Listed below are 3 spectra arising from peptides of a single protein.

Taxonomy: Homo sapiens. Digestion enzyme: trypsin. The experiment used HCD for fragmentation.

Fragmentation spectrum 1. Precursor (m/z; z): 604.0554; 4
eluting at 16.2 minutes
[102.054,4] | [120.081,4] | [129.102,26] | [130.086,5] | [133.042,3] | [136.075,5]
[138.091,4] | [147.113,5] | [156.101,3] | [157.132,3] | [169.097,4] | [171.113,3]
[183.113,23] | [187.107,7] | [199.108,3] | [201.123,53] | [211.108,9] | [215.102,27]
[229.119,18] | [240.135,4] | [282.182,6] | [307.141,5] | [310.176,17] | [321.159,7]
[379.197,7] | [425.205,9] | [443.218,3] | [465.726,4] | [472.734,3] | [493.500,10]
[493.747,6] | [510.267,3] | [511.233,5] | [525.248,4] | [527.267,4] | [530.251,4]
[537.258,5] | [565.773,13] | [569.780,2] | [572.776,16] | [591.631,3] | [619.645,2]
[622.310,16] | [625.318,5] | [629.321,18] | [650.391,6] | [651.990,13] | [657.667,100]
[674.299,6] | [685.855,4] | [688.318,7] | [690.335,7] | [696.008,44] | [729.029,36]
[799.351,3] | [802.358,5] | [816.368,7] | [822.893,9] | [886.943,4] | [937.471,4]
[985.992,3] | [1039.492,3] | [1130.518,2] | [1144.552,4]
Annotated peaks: a1 (102.054); immonium F (120.081); y1-H2O (129.102); y1-NH3 (130.086); immonium C(cam) (133.042); immonium Y (136.075); y1 (147.113); int(PT-CO) (171.113); int(VD-CO) (187.107); int(PT) (199.108); a2 (201.123); b2-H2O (211.108); int(VD) (215.102); b2 (229.119); b3-H2O (310.176); y2 (321.159); b4-H2O (425.205); b4 (443.218); y7++ (472.734); y4 (525.248); y8++ (537.258); b10-H2O++ (569.780); y9++ (572.776); y14+++ (591.631); y15+++ (625.318); y10++ (629.321); y16+++ (657.667); y11++ (685.855); y5 (688.318); y17+++ (696.008); y18+++ (729.029); y6-NH3 (799.351); y6 (816.368); y13++ (822.893); y14++ (886.943); y15++ (937.471); y16++ (985.992); y9 (1144.552)
Sequences that fit:
  EVVDPTKC(cam)NLLAEKQYGFC(pam)K: good

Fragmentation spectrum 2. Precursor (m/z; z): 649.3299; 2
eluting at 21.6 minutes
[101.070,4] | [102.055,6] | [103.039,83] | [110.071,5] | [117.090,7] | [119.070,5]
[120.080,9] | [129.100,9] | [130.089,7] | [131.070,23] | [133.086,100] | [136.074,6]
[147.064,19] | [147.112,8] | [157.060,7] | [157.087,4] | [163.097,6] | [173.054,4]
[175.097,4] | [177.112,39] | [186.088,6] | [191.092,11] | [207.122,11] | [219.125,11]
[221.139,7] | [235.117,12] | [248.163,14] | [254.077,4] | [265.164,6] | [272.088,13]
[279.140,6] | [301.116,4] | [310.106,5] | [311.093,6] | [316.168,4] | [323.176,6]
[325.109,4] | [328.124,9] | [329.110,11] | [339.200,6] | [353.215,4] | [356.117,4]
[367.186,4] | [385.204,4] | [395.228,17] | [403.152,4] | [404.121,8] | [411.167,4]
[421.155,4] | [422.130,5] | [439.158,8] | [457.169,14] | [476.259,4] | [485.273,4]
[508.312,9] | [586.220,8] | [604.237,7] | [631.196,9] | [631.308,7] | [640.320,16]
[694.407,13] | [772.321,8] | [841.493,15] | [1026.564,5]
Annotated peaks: immonium Q (101.070); immonium F (120.080); y1-NH3 (130.089); y1 (147.112); b1 (157.060); y2 (248.163); b2-H2O (254.077); b2 (272.088); a3 (301.116); b3-H2O (311.093); b3 (329.110); y6-NH3++ (339.200); y3 (395.228); b4-H2O (439.158); b4 (457.169); y8++ (485.273); y4 (508.312); b5-H2O (586.220); b5 (604.237); parent-H2O++ (640.320); y6 (694.407); b7-H2O (772.321); y7 (841.493); y9 (1026.564)
Sequences that fit:
  (fo)-QDGQFSVLFTK: good

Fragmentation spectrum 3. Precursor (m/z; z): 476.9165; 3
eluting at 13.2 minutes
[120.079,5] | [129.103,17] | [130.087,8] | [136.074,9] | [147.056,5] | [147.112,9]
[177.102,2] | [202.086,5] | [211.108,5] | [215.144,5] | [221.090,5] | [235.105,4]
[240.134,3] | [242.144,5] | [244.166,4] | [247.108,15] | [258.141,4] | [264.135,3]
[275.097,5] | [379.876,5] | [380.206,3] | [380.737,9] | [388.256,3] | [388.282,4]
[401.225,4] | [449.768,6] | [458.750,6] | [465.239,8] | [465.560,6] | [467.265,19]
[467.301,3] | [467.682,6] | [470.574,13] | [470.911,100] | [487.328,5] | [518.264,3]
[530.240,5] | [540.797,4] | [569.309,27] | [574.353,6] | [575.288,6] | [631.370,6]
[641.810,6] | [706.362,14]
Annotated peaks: immonium F (120.079); y1-H2O (129.103); y1-NH3 (130.087); immonium Y (136.074); y1 (147.112); y4++ (244.166); y2-NH3 (258.141); a2 (264.135); b2-NH3 (275.097); y10+++ (379.876); y3 (388.256); y8-NH3++ (458.750); y8++ (467.265); parent-H2O+++ (470.911); y4 (487.328); y9++ (540.797); y10++ (569.309); y5 (574.353); y6 (631.370); b11++ (641.810)
Sequences that fit:
  QYGFC(cam)K(me)GSVIQK: good

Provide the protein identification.
Alpha-2-HS-glycoprotein (AHSG, P12763, Bos taurus).

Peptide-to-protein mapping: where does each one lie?
QDGQFSVLFTK (121-131), EVVDPTKCNLLAEKQYGFCK (212-231), QYGFCKGSVIQK (226-237).

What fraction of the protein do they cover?
37 of 359 residues (10%).